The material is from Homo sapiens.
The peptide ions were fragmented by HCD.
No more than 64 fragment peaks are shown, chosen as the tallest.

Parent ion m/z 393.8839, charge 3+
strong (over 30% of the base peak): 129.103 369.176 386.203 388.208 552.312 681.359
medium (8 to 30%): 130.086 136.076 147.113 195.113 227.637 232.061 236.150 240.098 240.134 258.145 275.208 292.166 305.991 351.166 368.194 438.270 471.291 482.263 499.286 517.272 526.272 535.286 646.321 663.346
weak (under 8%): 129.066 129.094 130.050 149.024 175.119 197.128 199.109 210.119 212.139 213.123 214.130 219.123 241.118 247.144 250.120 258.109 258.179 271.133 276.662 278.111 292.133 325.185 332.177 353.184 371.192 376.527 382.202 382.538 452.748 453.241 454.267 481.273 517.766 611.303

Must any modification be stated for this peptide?
No, there is none to report.

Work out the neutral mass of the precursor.
Neutral mass = 3 × (m/z − 1.00728) = 1178.630 Da.

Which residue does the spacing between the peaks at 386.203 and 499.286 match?
Between the peaks lies a gap of 113.083, matching leucine or isoleucine (L/I), for which the residue mass is 113.084.

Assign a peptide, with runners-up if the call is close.
KEQIENYKK
P(correct): 99%

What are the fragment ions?
129.103 -> y1-H2O; 130.086 -> y1-NH3; 136.076 -> immonium Y; 147.113 -> y1; 240.098 -> internal EQ-H2O; 240.134 -> b2-H2O; 241.118 -> b2-NH3; 250.120 -> internal NY-CO; 258.109 -> internal EQ; 258.145 -> b2; 258.179 -> y2-NH3; 275.208 -> y2; 276.662 -> y4²⁺; 278.111 -> internal NY; 292.166 -> internal YK; 332.177 -> y5-H2O²⁺; 353.184 -> internal EQI-H2O; 368.194 -> b3-H2O; 369.176 -> b3-NH3; 371.192 -> internal EQI; 386.203 -> b3; 388.208 -> prec-NH3³⁺; 438.270 -> y3; 452.748 -> y7-H2O²⁺; 453.241 -> y7-NH3²⁺; 471.291 -> a4; 481.273 -> b4-H2O; 482.263 -> b4-NH3; 499.286 -> b4; 517.272 -> b8²⁺; 517.766 -> y8-NH3²⁺; 526.272 -> y8²⁺; 535.286 -> y4-NH3; 552.312 -> y4; 611.303 -> b5-NH3; 663.346 -> y5-H2O; 681.359 -> y5

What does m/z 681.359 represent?
The peak at m/z 681.359 is y5: the last 5 residues (ENYKK), charge 1+.

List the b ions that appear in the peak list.
b2, b3, b4 and b8.

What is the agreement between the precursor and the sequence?
The mass error is +0.3 ppm, as the calculated m/z is 393.8838.

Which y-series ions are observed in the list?
y1, y2, y3, y4, y5 and y8.